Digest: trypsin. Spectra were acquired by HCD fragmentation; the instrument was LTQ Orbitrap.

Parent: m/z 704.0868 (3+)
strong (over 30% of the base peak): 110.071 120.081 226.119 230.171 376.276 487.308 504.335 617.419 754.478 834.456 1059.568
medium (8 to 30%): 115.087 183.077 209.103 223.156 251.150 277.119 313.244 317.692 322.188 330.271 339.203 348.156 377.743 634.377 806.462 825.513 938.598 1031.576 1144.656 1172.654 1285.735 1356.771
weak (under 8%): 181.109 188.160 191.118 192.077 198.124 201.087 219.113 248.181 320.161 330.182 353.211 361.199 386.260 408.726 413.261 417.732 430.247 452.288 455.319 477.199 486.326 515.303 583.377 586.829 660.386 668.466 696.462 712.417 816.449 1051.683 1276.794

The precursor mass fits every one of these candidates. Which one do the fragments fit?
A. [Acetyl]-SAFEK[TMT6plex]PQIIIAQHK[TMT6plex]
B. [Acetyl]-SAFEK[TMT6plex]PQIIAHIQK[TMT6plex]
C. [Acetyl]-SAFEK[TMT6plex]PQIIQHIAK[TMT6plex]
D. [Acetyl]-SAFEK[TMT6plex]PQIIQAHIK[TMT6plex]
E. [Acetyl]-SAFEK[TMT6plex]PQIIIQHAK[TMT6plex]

Which one? B, [Acetyl]-SAFEK[TMT6plex]PQIIAHIQK[TMT6plex]. b and y ions with a match: 16 for A, 20 for B, 15 for C, 15 for D and 16 for E.

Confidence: 99%
Peak labels: {"imm. H": 110.071, "intact tag": 230.171, "y2": 504.335, "b5": 834.456, "imm. F": 120.081, "y3": 617.419, "internal PQ": 226.119, "y2-NH3": 487.308, "y1": 376.276, "b7": 1059.568, "y4": 754.478, "y5": 825.513, "b2-H2O": 183.077, "b8": 1172.654, "internal HI-CO": 223.156, "internal PQI": 339.203, "b3": 348.156, "a5": 806.462, "internal AH": 209.103, "y4^2": 377.743, "internal FEK[TMT6plex]": 634.377, "b10": 1356.771, "y6": 938.598, "internal IAH": 322.188, "internal FE": 277.119, "internal HI": 251.150, "b9": 1285.735, "a8": 1144.656, "a7": 1031.576, "internal K[TMT6plex]PQ": 583.377, "internal AF-CO": 191.118, "internal AH-CO": 181.109, "internal EK[TMT6plex]PQ": 712.417, "y9": 1276.794, "a3": 320.161, "internal PQ-CO": 198.124, "y2-H2O": 486.326, "internal AF": 219.113, "b5-H2O^2": 408.726, "internal PQIIAH": 660.386, "internal K[TMT6plex]PQI": 696.462, "b2": 201.087, "b8^2": 586.829, "b5^2": 417.732, "internal K[TMT6plex]P": 455.319, "b5-H2O": 816.449, "y7": 1051.683, "y5^2": 413.261, "b4": 477.199, "internal PQII": 452.288}